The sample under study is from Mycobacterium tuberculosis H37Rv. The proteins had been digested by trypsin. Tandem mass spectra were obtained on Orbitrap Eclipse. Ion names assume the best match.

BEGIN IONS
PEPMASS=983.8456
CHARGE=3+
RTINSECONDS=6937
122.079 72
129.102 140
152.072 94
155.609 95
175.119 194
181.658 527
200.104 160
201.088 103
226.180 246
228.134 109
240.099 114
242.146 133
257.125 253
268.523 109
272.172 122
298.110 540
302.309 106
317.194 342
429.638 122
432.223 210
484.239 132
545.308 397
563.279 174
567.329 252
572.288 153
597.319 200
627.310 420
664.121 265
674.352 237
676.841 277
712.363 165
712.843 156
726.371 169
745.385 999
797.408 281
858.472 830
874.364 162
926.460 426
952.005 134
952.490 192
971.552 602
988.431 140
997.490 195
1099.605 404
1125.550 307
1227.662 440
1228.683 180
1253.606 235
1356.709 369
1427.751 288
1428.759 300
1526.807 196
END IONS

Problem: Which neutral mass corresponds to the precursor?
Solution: 2948.515 Da, the result of (m/z minus 1.00728) times 3.

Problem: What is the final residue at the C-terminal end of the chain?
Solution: R = arginine.

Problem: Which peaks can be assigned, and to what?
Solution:
175.119,y1+
317.194,y3+
432.223,y4+
545.308,y5+
674.352,y6+
745.385,y7+
858.472,y8+
971.552,y9+
1099.605,y10+
1227.662,y11+
1356.709,y12+
1427.751,y13+
1526.807,y14+
484.239,b4+
597.319,b5+
726.371,b6+
797.408,b7+
926.460,b8+
997.490,b9+
1125.550,b10+
563.279,b10++
1253.606,b11+
627.310,b11++
676.841,b12++
712.363,b13++
200.104,internal AQ
201.088,internal EA
228.134,internal QV
257.125,internal QQ
1428.759,y13+ isotope

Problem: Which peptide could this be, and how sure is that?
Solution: KPEELEAEAQQVAVAEQQLLAELDAAR [near certain]

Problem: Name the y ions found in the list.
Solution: y1, y3, y4, y5, y6, y7, y8, y9, y10, y11, y12, y13 and y14.

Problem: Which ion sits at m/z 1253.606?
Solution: For m/z 1253.606, the assignment is b11+: the first 11 residues (KPEELEAEAQQ), charge 1+.